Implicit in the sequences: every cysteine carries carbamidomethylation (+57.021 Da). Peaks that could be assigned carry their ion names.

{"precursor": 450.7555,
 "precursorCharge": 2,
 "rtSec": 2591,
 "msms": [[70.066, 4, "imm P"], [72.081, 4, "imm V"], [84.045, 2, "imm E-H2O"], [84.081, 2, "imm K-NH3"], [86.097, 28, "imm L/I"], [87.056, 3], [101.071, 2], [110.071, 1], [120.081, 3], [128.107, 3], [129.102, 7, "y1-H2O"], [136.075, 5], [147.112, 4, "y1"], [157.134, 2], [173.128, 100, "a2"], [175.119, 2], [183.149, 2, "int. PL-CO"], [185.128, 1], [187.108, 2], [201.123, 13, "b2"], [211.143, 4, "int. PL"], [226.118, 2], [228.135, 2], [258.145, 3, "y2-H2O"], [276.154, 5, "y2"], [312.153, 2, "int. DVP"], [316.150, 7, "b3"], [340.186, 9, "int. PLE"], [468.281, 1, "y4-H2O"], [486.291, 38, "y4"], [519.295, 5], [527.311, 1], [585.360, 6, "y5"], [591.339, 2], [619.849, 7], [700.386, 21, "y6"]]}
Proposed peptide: SIDVPLEK
Conf.: almost certain
Mods: none
Precursor error: +0.1 ppm
Intensity explained: 86%
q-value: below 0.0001
Observed mass: 899.496 Da
Order taken from the database: S1-I2, P5-L6

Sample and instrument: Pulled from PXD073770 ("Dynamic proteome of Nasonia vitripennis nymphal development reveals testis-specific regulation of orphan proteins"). The origin of the sample is Nasonia vitripennis. Peptides were produced with trypsin as the protease. Measurements were performed with Q Exactive HF as the instrument.